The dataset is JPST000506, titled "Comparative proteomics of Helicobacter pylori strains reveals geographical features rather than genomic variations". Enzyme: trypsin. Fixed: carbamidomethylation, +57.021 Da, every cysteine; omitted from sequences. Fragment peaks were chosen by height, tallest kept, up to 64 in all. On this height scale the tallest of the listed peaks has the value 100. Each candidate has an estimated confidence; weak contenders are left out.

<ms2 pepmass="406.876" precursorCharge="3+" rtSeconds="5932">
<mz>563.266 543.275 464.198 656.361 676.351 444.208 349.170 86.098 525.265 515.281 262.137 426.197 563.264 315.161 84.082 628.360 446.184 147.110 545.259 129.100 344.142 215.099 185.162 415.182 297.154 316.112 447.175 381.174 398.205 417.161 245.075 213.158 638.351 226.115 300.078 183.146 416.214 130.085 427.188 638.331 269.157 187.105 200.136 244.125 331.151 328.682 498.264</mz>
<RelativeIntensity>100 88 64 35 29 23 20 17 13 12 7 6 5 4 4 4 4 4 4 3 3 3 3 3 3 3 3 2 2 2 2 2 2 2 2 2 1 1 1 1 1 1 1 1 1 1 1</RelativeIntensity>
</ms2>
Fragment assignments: 86.098 -> imm L/I, 129.100 -> y1-H2O, 130.085 -> y1-NH3, 147.110 -> y1, 185.162 -> internal-VI-CO, 200.136 -> b2, 213.158 -> internal-VI, 244.125 -> y2-H2O, 245.075 -> internal-DE, 262.137 -> y2, 297.154 -> b3-H2O, 315.161 -> b3, 316.112 -> internal-ADE, 328.682 -> b6++, 344.142 -> internal-DEV, 349.170 -> y3, 415.182 -> internal-ADEV, 416.214 -> a4, 417.161 -> internal-VDSD, 426.197 -> b4-H2O, 427.188 -> b4-NH3, 444.208 -> b4, 446.184 -> y4-H2O, 447.175 -> y4-NH3, 464.198 -> y4, 515.281 -> a5, 525.265 -> b5-H2O, 543.275 -> b5, 545.259 -> y5-H2O, 563.266 -> y5, 628.360 -> a6, 638.351 -> b6-H2O, 656.361 -> b6, 676.351 -> y6
Peptide candidates:
#1 KADEVIVDSDK, probability 99%
Formula: C51H87N13O21
Calculated monoisotopic mass: 1217.6139 Da
Cleavages seen: 9 of 10
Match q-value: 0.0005
Measured neutral mass: 1217.606 Da
Stretches of unproven order: K1-A2